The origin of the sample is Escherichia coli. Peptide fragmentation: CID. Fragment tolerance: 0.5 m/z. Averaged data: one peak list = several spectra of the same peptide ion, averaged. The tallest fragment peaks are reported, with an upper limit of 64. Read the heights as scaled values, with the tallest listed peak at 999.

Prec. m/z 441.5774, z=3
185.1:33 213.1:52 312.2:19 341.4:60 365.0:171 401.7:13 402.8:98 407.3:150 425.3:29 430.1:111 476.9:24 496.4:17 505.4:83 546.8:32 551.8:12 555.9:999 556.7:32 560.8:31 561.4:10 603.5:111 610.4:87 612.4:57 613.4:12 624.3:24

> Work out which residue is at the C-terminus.
Arginine, symbol R.

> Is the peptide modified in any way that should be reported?
None.

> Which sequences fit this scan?
VLTGGVDANALHR
Confidence: confident, 99%

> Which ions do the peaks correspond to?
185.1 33 a2
213.1 52 n/a
312.2 19 y2
341.4 60 y6 2+
365.0 171 y11-H2O 3+
401.7 13 n/a
402.8 98 n/a
407.3 150 y3-H2O
425.3 29 y3
430.1 111 n/a
476.9 24 y9 2+
496.4 17 n/a
505.4 83 y10 2+
546.8 32 y11-H2O 2+
551.8 12 n/a
555.9 999 y11 2+
556.7 32 n/a
560.8 31 n/a
561.4 10 n/a
603.5 111 y12-H2O 2+
610.4 87 y5
612.4 57 y12 2+
613.4 12 n/a
624.3 24 b7-H2O

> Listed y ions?
y2, y3, y5, y6, y9, y10, y11 and y12.

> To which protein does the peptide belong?
Transcription termination factor Rho (rho, P0AG30), residues 284 to 296.

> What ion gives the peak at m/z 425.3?
The identity of the m/z 425.3 peak is y3: the last 3 residues (LHR), charge 1+.